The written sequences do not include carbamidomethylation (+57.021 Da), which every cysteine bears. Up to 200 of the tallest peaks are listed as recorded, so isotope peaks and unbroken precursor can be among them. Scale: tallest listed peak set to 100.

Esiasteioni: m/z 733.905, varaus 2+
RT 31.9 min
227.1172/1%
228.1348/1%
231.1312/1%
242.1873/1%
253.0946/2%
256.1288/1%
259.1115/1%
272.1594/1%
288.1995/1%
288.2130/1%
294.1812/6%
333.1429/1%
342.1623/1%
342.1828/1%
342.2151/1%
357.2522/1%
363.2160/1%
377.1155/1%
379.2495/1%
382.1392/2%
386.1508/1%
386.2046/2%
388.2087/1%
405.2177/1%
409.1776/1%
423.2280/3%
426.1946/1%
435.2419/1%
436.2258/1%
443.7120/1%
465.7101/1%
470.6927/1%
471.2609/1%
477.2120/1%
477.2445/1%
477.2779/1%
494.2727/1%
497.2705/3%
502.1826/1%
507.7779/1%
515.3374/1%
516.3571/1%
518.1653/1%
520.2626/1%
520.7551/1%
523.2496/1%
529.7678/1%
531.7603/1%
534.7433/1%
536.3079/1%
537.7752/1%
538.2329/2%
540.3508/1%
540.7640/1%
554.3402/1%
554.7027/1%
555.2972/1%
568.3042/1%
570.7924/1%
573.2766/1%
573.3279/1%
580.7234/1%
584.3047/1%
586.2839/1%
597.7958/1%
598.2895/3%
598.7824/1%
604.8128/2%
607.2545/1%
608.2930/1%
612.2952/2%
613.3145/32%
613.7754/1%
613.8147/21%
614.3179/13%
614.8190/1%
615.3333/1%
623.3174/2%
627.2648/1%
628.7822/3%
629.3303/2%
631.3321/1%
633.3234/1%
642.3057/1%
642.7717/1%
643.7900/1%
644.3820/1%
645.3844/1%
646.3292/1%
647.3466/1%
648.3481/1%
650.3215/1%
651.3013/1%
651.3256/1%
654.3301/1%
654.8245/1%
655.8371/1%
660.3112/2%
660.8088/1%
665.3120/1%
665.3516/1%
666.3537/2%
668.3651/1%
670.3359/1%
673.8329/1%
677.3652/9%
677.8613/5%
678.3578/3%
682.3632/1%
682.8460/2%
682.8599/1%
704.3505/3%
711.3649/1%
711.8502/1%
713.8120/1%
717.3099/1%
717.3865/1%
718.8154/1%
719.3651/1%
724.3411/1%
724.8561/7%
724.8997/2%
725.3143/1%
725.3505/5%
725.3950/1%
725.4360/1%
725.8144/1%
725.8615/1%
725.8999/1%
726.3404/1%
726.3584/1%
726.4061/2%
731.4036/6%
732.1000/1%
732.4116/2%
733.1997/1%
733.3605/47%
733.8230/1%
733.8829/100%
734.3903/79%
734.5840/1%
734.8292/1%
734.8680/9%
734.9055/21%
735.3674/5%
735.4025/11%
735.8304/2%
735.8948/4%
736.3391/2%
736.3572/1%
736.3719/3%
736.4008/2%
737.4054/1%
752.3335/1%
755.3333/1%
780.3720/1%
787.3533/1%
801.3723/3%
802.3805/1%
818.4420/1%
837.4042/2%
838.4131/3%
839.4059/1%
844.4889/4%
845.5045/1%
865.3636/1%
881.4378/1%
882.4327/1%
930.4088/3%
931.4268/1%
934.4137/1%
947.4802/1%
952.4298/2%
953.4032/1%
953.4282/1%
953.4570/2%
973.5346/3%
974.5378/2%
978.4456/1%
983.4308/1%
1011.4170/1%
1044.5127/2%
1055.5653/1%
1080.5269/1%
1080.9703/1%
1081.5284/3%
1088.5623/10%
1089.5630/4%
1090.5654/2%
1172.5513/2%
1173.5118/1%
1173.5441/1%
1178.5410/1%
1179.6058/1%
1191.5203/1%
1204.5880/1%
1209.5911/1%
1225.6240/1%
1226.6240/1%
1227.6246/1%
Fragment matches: y2 288.20, y4 515.34, y5 644.38, y6 731.40, y7 844.49, y8 973.53, y9 1088.56, y10 1225.62, y10++ 613.31, y11++ 677.37, b2 242.19, b3 379.25, b4 494.27, b5 623.32, b10 1179.61, y11-H2O++ 668.37, b4-NH3 477.24, b6-NH3 719.37, precursor-H2O++ 724.90, internal-HDE 382.14, y10++ isotope 613.81, y10++ 2nd isotope 614.32, y10++ 3rd isotope 614.82, y11++ isotope 677.86, y11++ 2nd isotope 678.36, precursor-H2O++ isotope 725.40, y6 isotope 732.41, y8 isotope 974.54, y9 isotope 1089.56, y9 2nd isotope 1090.57, y10 isotope 1226.62, y10 2nd isotope 1227.62
Candidate sequences:
  LKHDELSELNIR (99%)
Mods: none
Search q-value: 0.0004
Order not shown by the fragments: L9-N10, I11-R12

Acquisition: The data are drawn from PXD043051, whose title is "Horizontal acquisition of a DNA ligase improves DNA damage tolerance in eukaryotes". The analysed material came from Adineta vaga. Experimental condition: material: whole animal soluble protein extract. Digestion was done with trypsin. Measurements were performed with timsTOF Pro as the instrument.